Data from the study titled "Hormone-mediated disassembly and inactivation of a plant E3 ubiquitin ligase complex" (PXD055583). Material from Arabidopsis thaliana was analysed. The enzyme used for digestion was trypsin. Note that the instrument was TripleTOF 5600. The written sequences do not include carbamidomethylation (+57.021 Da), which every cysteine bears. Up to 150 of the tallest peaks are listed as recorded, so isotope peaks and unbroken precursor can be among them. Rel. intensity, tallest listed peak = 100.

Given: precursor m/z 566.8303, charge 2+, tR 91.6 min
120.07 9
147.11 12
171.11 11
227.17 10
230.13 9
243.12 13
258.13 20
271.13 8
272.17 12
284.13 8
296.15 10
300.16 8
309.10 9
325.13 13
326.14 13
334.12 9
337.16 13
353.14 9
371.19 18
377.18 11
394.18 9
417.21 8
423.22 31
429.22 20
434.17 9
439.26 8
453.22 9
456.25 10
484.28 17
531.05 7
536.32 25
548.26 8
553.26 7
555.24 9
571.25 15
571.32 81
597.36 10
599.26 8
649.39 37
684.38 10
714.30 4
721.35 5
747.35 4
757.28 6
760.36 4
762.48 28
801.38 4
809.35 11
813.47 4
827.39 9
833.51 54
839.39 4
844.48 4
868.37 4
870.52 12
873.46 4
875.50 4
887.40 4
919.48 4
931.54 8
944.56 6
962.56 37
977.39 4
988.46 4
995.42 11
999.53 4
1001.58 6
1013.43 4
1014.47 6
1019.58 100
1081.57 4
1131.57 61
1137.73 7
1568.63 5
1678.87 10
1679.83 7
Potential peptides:
1. IGEALLLFEK (high)
Cleavages seen: 7 of 9; Neutral mass: 1131.646 Da; Residues the ladder does not order: F8-K10
Annotation: y9 = 1019.58 | y7 = 833.51 | y5 = 649.39 | y8 = 962.56 | y3 = 423.22 | y6 = 762.48 | y4 = 536.32 | b4 = 371.19 | b5 = 484.28 | b6 = 597.36 | b3 = 300.16 | y9-H2O = 1001.58 | y8-H2O = 944.56